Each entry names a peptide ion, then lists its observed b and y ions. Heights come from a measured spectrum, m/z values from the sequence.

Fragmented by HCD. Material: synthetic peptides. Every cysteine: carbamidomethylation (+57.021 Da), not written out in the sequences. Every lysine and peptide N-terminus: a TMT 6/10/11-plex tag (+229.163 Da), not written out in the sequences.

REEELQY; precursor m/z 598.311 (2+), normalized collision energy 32
182.081	15	y(1)
310.140	6	y(2)
386.271	3	b(1)
387.203	43	b(4)^2
443.745	28	b(5)^2
507.775	100	b(6)^2
515.314	4	b(2)
644.357	7	b(3)
773.399	33	b(4)
886.483	34	b(5)
1014.542	13	b(6)

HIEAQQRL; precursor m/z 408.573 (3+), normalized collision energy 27
132.102	5	y(1)
184.118	6	b(1)^2
240.660	8	b(2)^2
288.203	5	y(2)
305.182	38	b(3)^2
340.700	9	b(4)^2
367.229	100	b(1)
416.262	15	y(3)
480.313	25	b(2)
544.320	22	y(4)
609.356	11	b(3)
615.357	54	y(5)
744.400	23	y(6)

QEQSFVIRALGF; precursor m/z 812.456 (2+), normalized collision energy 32
166.086	9	y(1)
223.108	13	y(2)
336.192	8	y(3)
358.229	66	b(1)
487.271	65	b(2)
563.330	22	y(5)
609.346	56	b(8)^2
615.330	29	b(3)
644.864	23	b(9)^2
676.414	18	y(6)
701.406	50	b(10)^2
702.362	34	b(4)
729.917	48	b(11)^2
775.482	20	y(7)
849.430	72	b(5)
922.551	23	y(8)
948.499	100	b(6)
1009.583	42	y(9)
1061.583	37	b(7)
1137.641	60	y(10)
1266.684	76	y(11)